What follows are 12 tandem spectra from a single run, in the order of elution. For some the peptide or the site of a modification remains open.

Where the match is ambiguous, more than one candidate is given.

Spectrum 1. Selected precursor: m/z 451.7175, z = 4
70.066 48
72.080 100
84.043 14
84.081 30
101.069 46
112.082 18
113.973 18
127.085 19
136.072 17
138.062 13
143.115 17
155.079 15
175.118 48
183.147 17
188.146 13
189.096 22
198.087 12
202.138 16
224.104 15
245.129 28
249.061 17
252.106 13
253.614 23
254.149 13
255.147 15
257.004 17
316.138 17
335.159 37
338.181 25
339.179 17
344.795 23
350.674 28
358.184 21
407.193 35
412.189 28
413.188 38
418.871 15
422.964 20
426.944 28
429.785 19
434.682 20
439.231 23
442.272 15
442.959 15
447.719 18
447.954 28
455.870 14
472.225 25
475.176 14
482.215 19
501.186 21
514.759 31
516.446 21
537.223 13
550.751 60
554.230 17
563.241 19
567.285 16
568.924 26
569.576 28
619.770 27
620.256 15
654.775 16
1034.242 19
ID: VGPLEPPLSGDHQTYR + a potassium ion in place of a proton (+37.956 Da) (site open)
Estimated confidence: uncertain, 40%
Other candidates: anything else (uncertain, 60%)
Peak annotations:
175.118: y1
338.181: y2
439.231: y3
567.285: y4
501.186: y8^2
568.924: y15^3
426.944: y15^4
254.149: b3
70.066: imm. P
72.080: imm. V
84.043: imm. E-H2O
101.069: imm. Q

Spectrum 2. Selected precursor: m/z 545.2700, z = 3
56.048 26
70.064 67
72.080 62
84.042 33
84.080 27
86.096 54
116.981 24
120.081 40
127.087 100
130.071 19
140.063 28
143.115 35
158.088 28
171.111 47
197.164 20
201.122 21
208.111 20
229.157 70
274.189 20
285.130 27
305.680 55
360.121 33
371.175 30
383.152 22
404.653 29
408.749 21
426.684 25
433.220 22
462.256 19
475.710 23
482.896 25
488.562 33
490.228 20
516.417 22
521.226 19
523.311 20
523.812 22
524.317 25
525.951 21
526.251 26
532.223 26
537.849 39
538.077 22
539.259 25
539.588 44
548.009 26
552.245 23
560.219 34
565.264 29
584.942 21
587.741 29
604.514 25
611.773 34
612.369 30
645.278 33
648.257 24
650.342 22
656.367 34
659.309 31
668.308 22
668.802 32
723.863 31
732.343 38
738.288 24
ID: unassigned

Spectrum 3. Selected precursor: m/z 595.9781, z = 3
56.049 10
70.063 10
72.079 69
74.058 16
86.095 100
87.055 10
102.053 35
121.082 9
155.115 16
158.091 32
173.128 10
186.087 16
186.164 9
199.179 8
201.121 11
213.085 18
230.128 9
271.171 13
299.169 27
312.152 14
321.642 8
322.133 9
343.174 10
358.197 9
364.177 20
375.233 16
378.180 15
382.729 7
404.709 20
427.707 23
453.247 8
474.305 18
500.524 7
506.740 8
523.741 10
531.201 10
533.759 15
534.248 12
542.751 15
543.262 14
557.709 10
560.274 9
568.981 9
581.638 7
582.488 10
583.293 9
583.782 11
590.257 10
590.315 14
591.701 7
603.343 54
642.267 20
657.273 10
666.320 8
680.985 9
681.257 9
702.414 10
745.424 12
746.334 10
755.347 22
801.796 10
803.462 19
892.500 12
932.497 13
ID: [+43.0058]-HKAM[+15.9949]DLVETVEVTVR
Estimated confidence: uncertain, 45%
Other candidates: HK[+43.0058]AM[+15.9949]DLVETVEVTVR (outside chance, 35%); anything else (outside chance, 20%)
Too few site-determining ions to place the modification firmly.
Peak annotations, assuming the first:
375.233: y3
474.305: y4
603.343: y5
702.414: y6
803.462: y7
932.497: y8
642.267: b5
321.642: b5^2
755.347: b6
378.180: b6^2
427.707: b7^2
542.751: b9^2
158.091: y1-NH3
533.759: b9-H2O^2
534.248: b9-NH3^2
583.293: b10-H2O^2
583.782: b10-NH3^2
173.128: internal TV-CO
201.121: internal TV
72.079: imm. V
86.095: imm. L/I
102.053: imm. E

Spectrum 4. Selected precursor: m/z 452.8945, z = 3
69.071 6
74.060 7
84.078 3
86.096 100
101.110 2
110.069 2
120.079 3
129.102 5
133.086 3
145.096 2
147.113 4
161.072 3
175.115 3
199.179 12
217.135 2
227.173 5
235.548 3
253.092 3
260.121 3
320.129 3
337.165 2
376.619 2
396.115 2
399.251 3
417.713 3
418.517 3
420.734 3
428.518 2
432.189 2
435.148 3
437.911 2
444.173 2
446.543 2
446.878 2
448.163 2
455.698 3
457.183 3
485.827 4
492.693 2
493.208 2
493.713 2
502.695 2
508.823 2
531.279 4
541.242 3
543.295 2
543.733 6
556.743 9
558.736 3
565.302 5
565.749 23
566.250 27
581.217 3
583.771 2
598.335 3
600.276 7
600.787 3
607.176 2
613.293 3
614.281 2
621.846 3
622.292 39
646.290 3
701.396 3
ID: no peptide assigned

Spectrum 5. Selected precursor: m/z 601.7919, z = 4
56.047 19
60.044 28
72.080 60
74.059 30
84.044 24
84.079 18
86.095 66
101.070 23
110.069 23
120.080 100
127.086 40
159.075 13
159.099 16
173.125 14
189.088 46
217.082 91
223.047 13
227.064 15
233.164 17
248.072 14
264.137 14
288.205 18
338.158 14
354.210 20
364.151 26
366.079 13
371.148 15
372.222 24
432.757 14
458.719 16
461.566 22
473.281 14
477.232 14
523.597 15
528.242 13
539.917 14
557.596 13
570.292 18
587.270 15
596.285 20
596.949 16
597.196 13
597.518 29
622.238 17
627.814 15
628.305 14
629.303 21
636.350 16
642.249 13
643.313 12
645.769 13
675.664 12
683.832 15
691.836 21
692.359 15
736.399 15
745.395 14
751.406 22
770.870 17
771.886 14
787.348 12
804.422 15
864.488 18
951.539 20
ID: TDFISK[+43.0058]ESAQDGMSIELHPGAK
Estimated confidence: probable, 85%
Other candidates: anything else (outside chance, 15%)
Error: +0.4 ppm | Protein: C4-dicarboxylate ABC transporter substrate-binding protein (imp, I3R8S8)
Peak annotations:
74.059: y1^2
372.222: y4
751.406: y7
864.488: y8
432.757: y8^2
951.539: y9
570.292: y11^2
627.814: y12^2
691.836: y13^2
461.566: y13^3
770.870: y15^2
643.313: y18^3
217.082: b2
364.151: b3
477.232: b4
354.210: y4-H2O
189.088: a2
159.075: internal SA
60.044: imm. S
84.044: imm. E-H2O
84.079: imm. K-NH3
86.095: imm. L/I
101.070: imm. Q
110.069: imm. H
120.080: imm. F

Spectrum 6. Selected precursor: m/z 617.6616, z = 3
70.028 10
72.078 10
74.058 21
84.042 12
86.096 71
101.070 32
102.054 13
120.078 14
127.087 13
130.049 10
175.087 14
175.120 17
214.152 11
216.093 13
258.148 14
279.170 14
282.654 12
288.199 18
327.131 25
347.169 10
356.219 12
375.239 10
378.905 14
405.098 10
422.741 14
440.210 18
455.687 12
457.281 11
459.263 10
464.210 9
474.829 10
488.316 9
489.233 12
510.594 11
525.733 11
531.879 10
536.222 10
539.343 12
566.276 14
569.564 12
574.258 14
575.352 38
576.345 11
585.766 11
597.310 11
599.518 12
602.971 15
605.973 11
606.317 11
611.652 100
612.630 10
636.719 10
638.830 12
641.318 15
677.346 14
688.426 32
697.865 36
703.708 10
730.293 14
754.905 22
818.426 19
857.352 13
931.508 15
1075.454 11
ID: QSQILEAQGDAISTVLR + a sodium ion in place of a proton (+21.982 Da) (site open)
Estimated confidence: probable, 90%
Protein: Phosphoesterase (hflC, I3R2N0)
Peak annotations:
175.120: y1
288.199: y2
488.316: y4
575.352: y5
688.426: y6
931.508: y9
641.318: y12^2
697.865: y13^2
818.426: y15^2
216.093: b2
279.170: y5-H2O^2
327.131: b3-NH3
440.210: b4-NH3
1075.454: b10-NH3
101.070: a1
611.652: precursor-H2O^3
464.210: internal LE[+21.9819]AQ
72.078: imm. V
74.058: imm. T
84.042: imm. Q-NH3
86.096: imm. L/I

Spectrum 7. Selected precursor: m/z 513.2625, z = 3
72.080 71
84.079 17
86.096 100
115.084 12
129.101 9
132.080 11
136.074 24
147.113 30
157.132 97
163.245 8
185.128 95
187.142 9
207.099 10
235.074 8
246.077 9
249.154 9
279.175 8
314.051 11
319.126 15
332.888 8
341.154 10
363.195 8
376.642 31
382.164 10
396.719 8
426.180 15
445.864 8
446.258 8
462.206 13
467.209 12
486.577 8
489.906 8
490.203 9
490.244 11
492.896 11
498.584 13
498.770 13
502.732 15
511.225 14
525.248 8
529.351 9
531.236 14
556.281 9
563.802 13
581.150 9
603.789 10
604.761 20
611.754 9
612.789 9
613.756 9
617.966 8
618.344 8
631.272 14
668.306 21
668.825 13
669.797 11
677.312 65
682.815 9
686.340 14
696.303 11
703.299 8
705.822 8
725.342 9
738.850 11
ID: none found

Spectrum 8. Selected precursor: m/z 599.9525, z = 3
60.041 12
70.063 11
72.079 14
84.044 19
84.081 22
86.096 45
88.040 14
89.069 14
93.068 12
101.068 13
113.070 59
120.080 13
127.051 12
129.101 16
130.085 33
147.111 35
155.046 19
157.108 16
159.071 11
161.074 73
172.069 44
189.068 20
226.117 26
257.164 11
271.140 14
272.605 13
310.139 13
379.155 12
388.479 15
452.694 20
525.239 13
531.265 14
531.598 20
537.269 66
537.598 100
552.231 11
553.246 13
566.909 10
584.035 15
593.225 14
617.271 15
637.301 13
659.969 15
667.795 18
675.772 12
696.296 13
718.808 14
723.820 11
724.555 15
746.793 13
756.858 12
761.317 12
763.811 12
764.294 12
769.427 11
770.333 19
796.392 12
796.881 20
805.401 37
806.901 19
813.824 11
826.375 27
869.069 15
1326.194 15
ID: unknown

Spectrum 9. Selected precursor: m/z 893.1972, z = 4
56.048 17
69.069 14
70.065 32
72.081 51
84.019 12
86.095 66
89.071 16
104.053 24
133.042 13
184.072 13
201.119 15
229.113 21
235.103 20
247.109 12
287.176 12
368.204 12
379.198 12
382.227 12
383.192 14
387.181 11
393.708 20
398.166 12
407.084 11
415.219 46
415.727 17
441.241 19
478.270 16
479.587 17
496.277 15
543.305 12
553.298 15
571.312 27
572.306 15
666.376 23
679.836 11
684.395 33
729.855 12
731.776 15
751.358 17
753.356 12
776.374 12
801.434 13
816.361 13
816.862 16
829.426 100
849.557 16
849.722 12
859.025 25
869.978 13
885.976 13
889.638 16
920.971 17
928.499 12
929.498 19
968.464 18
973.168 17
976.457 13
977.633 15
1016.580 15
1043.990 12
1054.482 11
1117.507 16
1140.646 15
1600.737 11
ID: EAITVGIPVIAMC[+57.0215]DSNNQTSNVDLVVPTNNK[+43.0058]GR
Estimated confidence: uncertain, 40%
Other candidates: anything else (uncertain, 60%)
Peak annotations:
829.426: y7
928.499: y8
1140.646: y10
415.219: b4
571.312: b6
684.395: b7
496.277: b5-H2O
553.298: b6-H2O
666.376: b7-H2O
70.065: imm. P
72.081: imm. V
86.095: imm. L/I
104.053: imm. M
133.042: imm. C(cam)

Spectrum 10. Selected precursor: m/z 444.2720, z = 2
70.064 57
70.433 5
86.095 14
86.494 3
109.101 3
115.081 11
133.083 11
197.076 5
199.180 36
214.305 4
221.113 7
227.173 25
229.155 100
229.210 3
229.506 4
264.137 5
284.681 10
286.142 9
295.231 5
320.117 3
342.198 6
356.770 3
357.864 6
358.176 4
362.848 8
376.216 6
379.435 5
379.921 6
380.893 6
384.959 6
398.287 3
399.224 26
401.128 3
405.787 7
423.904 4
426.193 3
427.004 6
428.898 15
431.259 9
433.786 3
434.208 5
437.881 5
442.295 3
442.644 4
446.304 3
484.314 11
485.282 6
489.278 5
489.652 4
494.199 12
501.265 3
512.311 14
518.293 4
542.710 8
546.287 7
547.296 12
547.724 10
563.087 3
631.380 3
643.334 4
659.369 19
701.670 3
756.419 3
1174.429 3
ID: ILDGLFPI
Estimated confidence: probable, 90%
Error: +14.7 ppm | Protein: A-type ATP synthase subunit A (atpA, I3R1D1)
Peak annotations:
229.155: y2
376.216: y3
227.173: b2
342.198: b3
399.224: b4
512.311: b5
659.369: b6
756.419: b7
643.334: y6-H2O
199.180: a2
70.064: imm. P
86.095: imm. L/I

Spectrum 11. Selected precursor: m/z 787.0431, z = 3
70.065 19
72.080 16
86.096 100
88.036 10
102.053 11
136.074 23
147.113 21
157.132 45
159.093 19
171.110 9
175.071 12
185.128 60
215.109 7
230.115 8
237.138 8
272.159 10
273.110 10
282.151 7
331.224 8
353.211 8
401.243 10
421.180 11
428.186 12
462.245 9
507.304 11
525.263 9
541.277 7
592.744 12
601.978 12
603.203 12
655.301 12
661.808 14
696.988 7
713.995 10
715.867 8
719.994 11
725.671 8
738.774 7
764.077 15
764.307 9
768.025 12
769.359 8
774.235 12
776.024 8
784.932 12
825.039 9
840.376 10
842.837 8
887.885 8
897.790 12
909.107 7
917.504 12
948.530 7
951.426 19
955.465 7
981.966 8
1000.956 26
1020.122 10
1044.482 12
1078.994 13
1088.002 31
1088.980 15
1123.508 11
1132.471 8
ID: unknown

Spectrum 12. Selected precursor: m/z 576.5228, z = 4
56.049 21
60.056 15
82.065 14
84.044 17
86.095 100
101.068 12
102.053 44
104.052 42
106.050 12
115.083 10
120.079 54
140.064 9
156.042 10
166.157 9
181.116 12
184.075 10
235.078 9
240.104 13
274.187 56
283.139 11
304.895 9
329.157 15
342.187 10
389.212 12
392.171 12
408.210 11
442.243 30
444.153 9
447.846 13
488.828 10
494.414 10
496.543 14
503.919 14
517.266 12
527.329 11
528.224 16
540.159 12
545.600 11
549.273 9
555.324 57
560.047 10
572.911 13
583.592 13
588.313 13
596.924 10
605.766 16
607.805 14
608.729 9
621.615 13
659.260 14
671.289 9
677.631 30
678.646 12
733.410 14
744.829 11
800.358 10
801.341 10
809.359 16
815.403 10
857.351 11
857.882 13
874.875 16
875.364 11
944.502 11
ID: RDGLIMEFMDILDQAQDVR with a potassium ion in place of a proton (+37.956 Da); the site is not settled
Estimated confidence: probable, 90%
Protein: A-type ATP synthase subunit D (atpD, I3R1D4)
Peak annotations:
274.187: y2
389.212: y3
517.266: y4
588.313: y5
605.766: y10^2
671.289: y11^2
744.829: y12^2
809.359: y13^2
874.875: y14^2
329.157: b3
442.243: b4
555.324: b5
815.403: b7
408.210: b7^2
800.358: y13-H2O^2
527.329: a5
84.044: imm. E-H2O
86.095: imm. L/I
102.053: imm. E
104.052: imm. M
120.079: imm. F

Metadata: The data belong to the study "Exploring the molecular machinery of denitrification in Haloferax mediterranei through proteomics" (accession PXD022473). The origin of the sample is Haloferax mediterranei ATCC 33500. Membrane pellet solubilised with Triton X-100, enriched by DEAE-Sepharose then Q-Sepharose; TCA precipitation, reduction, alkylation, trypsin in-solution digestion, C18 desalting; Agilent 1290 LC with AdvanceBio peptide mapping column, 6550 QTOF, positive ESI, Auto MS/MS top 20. Experimental condition: strain: R-4 (ATCC 33500); material: membrane fraction (detergent micelles); genotype: wild type; treatment: anaerobic with 50 mM nitrate (denitrifying); time: 6 days anaerobic incubation; medium: 20% salt water with 0.5% yeast extract; extract: Triton X-100 solubilised membrane proteins; method: reversed-phase peptide LC, positive ESI QTOF, Auto MS/MS. Digest: trypsin. Note that fragmentation was by CID.